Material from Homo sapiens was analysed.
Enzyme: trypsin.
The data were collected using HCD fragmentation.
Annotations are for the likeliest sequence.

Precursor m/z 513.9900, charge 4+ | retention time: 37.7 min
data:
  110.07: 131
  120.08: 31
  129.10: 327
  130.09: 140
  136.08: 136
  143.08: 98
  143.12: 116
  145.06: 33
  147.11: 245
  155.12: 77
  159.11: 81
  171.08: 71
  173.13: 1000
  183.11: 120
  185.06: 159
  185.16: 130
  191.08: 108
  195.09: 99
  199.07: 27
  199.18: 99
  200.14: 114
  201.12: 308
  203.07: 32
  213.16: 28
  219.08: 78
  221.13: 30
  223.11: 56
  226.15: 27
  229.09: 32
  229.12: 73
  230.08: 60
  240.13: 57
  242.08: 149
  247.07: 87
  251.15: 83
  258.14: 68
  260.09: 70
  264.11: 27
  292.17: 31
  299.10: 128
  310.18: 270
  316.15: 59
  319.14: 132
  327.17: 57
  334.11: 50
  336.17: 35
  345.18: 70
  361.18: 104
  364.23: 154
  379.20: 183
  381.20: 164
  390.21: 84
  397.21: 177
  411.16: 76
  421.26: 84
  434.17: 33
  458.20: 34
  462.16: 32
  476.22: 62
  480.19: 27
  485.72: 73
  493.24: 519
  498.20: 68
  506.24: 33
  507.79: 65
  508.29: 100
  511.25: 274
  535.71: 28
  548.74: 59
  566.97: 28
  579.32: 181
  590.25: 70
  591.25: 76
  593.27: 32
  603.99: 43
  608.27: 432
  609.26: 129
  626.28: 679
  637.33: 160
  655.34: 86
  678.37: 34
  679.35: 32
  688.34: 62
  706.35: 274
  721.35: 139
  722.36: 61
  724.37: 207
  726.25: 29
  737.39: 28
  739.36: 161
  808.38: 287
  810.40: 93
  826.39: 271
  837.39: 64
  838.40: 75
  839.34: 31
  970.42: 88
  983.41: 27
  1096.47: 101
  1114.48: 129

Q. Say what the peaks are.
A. 147.11 is y1, 310.18 is y2, 397.21 is y3, 511.25 is y4, 626.28 is y5, 739.36 is y6, 826.39 is y7, 364.23 is b3, 421.26 is b4, 508.29 is b5, 637.33 is b6, 724.37 is b7, 970.42 is b9, 485.72 is b9^2, 1114.48 is b11, 129.10 is y1-H2O, 130.09 is y1-NH3, 292.17 is y2-H2O, 379.20 is y3-H2O, 493.24 is y4-H2O, 608.27 is y5-H2O, 721.35 is y6-H2O, 361.18 is y6-H2O^2, 808.38 is y7-H2O, 706.35 is b7-H2O, 837.39 is b8-H2O, 1096.47 is b11-H2O, 548.74 is b11-H2O^2, 199.18 is a2, 145.06 is internal GS, 173.13 is internal IS-CO, 183.11 is internal IS-H2O, 185.06 is internal DS-H2O, 191.08 is internal SM-CO, 195.09 is internal HG, 201.12 is internal IS, 203.07 is internal DS, 219.08 is internal SM, 229.12 is internal LD, 230.08 is internal DN, 240.13 is internal SGI-H2O, 242.08 is internal DSG-H2O, 247.07 is internal MD, 251.15 is internal IH, 258.14 is internal SGI, 260.09 is internal DSG, 316.15 is internal SLD, 334.11 is internal SMD, 345.18 is internal SGIS, 411.16 is internal HGSE, 110.07 is immonium H, 136.08 is immonium Y

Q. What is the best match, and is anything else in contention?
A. IIHGSESMDSGISLDNSYK, 90%

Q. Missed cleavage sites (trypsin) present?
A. It has none.